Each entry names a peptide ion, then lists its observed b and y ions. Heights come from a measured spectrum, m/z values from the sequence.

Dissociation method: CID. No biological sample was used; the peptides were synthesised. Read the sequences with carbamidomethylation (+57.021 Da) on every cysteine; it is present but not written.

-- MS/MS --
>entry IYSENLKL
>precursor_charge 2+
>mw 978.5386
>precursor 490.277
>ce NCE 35
mz        int       ion
260.197   4         y2
277.155   27        b2
364.187   2         b3
424.729   11        b7++
433.735   4         y7++
616.366   3         y5
703.398   100       y6
720.356   6         b6
848.451   8         b7
866.462   10        y7

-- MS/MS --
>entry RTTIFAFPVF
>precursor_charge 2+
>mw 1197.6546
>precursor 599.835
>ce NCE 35
mz        int       ion
362.207   50        y3
419.235   6         b7++
467.761   50        b8++
472.288   5         b4
509.276   17        y4
517.295   59        b9++
580.313   4         y5
619.356   5         b5
690.393   21        b6
727.381   4         y6
837.462   100       b7
840.465   1         y7
1033.583  18        b9

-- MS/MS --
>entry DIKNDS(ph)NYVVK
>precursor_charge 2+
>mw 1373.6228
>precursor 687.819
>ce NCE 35
mz        int       ion
229.118   1         b2
246.181   9         y2
345.250   8         y3
357.213   4         b3
377.144   2         b6++
395.181   3         y6++
452.694   1         y7++
471.256   6         b4
508.313   7         y4
515.698   3         b8++
565.232   7         b9++
573.763   41        y9++
586.283   11        b5
622.356   21        y5
630.305   100       y10++
789.354   13        y6
867.324   1         b7
904.381   5         y7
1018.424  13        y8
1030.388  5         b8
1129.456  5         b9
1146.519  2         y9
1228.525  5         b10

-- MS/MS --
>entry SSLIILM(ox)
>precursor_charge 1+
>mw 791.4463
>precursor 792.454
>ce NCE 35
mz        int       ion
279.137   16        y2
288.155   4         b3
392.221   42        y3
401.239   32        b4
505.305   19        y4
514.324   84        b5
618.390   9         y5
627.408   100       b6
705.422   2         y6

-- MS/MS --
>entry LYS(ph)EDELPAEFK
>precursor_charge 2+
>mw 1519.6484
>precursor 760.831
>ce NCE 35
mz        int       ion
277.155   6         b2
294.181   11        y2
417.224   1         y7++
423.224   3         y3
444.153   4         b3
474.737   6         y8++
494.261   4         y4
573.196   12        b4
591.314   100       y5
622.758   1         y10++
688.223   9         b5
704.398   38        y6
817.265   6         b6
833.440   30        y7
930.349   14        b7
948.467   13        y8
1027.402  1         b8
1077.510  6         y9
1227.482  5         b10
1244.508  15        y10
1374.550  1         b11

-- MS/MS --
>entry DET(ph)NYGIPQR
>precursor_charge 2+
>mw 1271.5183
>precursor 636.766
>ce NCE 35
mz        int       ion
303.178   1         y2
400.230   100       y3
426.091   1         b3
513.314   5         y4
514.732   4         y8++
540.134   3         b4
570.336   13        y5
579.253   8         y9++
703.197   6         b5
733.399   3         y6
760.219   4         b6
847.442   2         y7
873.303   27        b7
1028.456  2         y8
1098.414  1         b9

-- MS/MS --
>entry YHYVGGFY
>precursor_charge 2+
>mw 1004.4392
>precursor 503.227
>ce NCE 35
mz        int       ion
182.081   47        y1
301.130   3         b2
329.150   12        y2
386.171   2         y3
412.690   8         b7++
443.193   11        y4
464.193   4         b3
542.261   3         y5
563.261   16        b4
620.283   5         b5
677.304   13        b6
705.324   3         y6
824.373   100       b7